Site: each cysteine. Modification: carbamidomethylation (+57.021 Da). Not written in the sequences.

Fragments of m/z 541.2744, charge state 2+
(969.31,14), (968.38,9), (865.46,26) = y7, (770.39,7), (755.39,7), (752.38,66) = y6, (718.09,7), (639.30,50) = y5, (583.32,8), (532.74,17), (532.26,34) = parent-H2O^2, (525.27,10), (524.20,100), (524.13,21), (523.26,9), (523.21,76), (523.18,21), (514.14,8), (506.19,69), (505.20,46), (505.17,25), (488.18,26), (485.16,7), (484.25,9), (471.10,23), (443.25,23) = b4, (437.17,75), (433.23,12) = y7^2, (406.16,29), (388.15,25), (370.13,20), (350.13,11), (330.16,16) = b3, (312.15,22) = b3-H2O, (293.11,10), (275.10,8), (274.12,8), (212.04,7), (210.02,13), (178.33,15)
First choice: DTIISEFEK (confidence 80%) / ESLIFEESK (confidence 10%)
The evidence is split between these peptides.
Neutral mass: 1080.534 Da

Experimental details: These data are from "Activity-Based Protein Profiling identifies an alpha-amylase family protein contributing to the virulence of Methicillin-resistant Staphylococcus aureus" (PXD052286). Organism: Staphylococcus aureus. The sample: strain: USA300 JE2; material: cells; medium: tryptic soy agar with 100 mM MgCl2; time: 24 h growth; extract: streptavidin enrichment of probe-labelled proteins. Cleavage enzyme: trypsin. Fragment spectra were generated by CID and measured on LTQ Orbitrap.